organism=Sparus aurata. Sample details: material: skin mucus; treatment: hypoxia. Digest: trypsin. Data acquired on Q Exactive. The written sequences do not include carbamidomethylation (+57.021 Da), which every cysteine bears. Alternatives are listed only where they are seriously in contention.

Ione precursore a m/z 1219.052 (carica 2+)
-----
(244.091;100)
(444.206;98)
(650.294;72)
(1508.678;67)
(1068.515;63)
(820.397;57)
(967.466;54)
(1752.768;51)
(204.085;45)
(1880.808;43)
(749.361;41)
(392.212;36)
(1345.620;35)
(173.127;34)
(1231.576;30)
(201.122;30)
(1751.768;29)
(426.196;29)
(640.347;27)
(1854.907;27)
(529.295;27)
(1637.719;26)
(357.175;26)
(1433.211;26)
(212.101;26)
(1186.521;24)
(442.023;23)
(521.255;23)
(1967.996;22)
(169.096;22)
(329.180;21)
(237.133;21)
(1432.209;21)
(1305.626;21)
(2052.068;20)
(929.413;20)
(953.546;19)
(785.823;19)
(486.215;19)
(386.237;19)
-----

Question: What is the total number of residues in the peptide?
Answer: 21 residues in total.

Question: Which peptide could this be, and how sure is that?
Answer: SLQDIENEYNYTFAVEESASK - secure, 99%

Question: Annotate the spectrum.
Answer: 173.127 = a2; 201.122 = b2; 244.091 = QD internal; 329.180 = b3; 357.175 = LQD internal; 392.212 = y4; 426.196 = b4-H2O; 444.206 = b4; 486.215 = QDIE internal; 521.255 = y5; 650.294 = y6; 749.361 = y7; 820.397 = y8; 929.413 = b8; 967.466 = y9; 1068.515 = y10; 1231.576 = y11; 1345.620 = y12; 1508.678 = y13; 1637.719 = y14; 1751.768 = y15; 1752.768 = y15 M+1; 1880.808 = y16

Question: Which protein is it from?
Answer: Multivesicular body subunit 12A (mvb12a, A0A671WEV6), residues 298 to 318.